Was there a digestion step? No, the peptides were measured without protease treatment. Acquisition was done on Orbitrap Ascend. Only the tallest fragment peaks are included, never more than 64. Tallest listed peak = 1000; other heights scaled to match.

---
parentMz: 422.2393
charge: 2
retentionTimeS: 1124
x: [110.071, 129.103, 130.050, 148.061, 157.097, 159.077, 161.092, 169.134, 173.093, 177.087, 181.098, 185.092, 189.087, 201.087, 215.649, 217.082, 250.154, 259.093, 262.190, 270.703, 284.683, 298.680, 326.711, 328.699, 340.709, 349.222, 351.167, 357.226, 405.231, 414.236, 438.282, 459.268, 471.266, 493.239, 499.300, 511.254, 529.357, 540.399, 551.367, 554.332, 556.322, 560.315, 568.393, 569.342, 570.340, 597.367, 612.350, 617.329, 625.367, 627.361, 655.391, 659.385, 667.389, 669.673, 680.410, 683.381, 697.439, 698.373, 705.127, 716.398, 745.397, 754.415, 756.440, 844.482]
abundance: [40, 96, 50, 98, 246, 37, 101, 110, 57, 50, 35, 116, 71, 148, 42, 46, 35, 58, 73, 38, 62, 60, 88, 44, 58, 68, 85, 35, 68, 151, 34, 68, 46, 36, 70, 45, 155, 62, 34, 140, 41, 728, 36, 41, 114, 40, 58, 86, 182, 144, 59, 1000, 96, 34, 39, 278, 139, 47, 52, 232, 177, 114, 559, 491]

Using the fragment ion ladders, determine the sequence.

Precursor (2+) at m/z 422.2393: neutral mass 842.464 Da.

y ladder as read from the C-terminus, with water plus a proton (19.018) as the base:
y2 161.092: +142.074 = perhaps A + A
y? 459.268: +298.176 = residues not identified by this step
y? 560.315: +101.047 = T
y? 659.385: +99.070 = V
y? 756.440: +97.055 = P
The whole peptide (MH+) lies 87.03 above the last y ion, matching S

b-ion ladder, read starting at the N-terminus, from a single proton (1.007):
b2 185.092: +184.085 = possibly P + S (order not shown)
b? 612.350: +427.258 = residues not identified by this step
b? 683.381: +71.031 = A
b? 754.415: +71.034 = A
Remaining mass between the last b ion and MH+ - H2O: 71.05 = A

Given the precursor mass, the b ion at 612.350 and the y ion at 459.268 break bonds that are 227.14 apart: possibly A + R, or L/I + N, or Q + V (order not shown)

Reading, N- to C-terminus: SPVT[227.14]AAA (unresolved stretches are given as masses).

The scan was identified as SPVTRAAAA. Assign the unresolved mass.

227.14 Da is RA, whose residues add up to 227.138.
Total: 842.461 Da calculated, 842.464 Da from the precursor.

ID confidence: confident
Peak annotations:
- y7, 659.385
- y6, 560.315
- y8, 756.440
- b7, 683.381
- a2, 157.097
- b2, 185.092
- b8, 754.415
- y2, 161.092
- y5, 459.268
- a7, 655.391
- b6, 612.350
- internal-VTR, 357.226